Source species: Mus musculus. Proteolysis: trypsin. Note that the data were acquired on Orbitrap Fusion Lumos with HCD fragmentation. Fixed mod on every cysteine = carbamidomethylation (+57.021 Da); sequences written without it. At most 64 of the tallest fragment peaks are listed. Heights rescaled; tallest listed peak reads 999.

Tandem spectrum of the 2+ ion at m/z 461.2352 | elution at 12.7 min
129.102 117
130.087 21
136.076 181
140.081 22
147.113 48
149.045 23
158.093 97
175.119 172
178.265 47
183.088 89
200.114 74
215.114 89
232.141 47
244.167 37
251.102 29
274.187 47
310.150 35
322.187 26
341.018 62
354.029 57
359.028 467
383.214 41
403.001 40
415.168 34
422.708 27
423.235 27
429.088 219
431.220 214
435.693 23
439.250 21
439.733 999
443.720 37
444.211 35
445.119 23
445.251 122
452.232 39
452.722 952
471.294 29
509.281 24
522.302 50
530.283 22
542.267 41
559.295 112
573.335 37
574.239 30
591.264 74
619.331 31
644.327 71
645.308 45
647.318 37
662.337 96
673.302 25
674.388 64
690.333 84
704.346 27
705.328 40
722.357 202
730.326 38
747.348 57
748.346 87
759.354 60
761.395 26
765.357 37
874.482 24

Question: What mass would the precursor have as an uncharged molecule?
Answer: (m/z − 1.00728) × 2 = 920.456 Da.

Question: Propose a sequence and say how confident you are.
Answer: [+43.0058]-RYNGGVGR
Conf.: 90%
Also possible: -

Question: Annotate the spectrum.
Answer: immonium Y = 136.076, y_1-NH3 = 158.093, y_1 = 175.119, b_1 = 200.114, y_2-NH3 = 215.114, y_2 = 232.141, y_5 = 445.251, precursor-H2O++ = 452.232, precursor-NH3++ = 452.722, y_6-NH3 = 542.267, y_6 = 559.295, b_5-NH3 = 574.239, b_5 = 591.264, a_6 = 662.337, b_6-NH3 = 673.302, b_6 = 690.333, y_7-NH3 = 705.328, y_7 = 722.357, b_7-NH3 = 730.326, b_7 = 747.348

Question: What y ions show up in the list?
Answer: y1, y2, y5, y6 and y7.

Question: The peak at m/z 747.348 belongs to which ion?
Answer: Assignment for m/z 747.348: b_7, i.e. the first 7 residues (RYNGGVG), charge 1+.

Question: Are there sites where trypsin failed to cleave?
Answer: The peptide has 1, after R1.

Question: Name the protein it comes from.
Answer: Large ribosomal subunit protein uL22 (Rpl17, Q9CPR4), residues 62 to 69.